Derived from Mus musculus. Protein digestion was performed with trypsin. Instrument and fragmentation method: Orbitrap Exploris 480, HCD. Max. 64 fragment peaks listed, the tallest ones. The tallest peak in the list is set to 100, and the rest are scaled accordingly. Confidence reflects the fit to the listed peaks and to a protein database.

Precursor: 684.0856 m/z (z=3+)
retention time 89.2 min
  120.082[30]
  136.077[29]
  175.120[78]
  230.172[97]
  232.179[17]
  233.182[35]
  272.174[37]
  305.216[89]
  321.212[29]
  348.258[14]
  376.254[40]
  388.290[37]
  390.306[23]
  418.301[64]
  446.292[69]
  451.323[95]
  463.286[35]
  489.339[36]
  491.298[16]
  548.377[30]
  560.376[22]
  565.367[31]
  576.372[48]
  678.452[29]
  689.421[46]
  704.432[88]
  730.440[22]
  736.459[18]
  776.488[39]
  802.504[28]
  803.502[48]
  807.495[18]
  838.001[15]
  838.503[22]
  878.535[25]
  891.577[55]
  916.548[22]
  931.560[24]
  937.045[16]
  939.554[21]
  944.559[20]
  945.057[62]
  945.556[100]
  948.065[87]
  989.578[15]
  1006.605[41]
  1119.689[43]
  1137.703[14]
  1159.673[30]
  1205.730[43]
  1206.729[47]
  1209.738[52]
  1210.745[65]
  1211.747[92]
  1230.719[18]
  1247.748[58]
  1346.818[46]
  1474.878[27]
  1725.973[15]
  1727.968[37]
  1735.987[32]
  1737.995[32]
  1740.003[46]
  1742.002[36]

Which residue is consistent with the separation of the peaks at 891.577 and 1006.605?
Gap: 115.028 | Match: aspartate (D) | Residue mass: 115.027

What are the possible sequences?
[TMTpro]-ASLQVQLDAVNK[TMTpro]R
How sure: secure
Other possibilities: nothing close

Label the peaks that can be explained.
305.22 tag ion | 704.43 b4 | 175.12 y1 | 446.29 y5++ | 1247.75 y8 | 891.58 y5 | 803.50 b5 | 576.37 b3 | 1346.82 y9 | 1119.69 y7 | 1006.61 y6 | 376.25 b1 | 463.29 b2 | 548.38 a3 | 1159.67 b8 | 1474.88 y10 | 931.56 b6 | 838.50 y12++ iso1 | 1230.72 b9 | 838.00 y12++ | 989.58 y6-NH3 | 348.26 a1

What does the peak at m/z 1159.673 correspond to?
The ion b8 accounts for m/z 1159.673: the first 8 residues (ASLQVQLD), charge 1+.

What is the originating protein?
Tripartite motif-containing protein 2 (Trim2, Q9ESN6), residues 163 to 175; number of other genes with the same peptide: 1.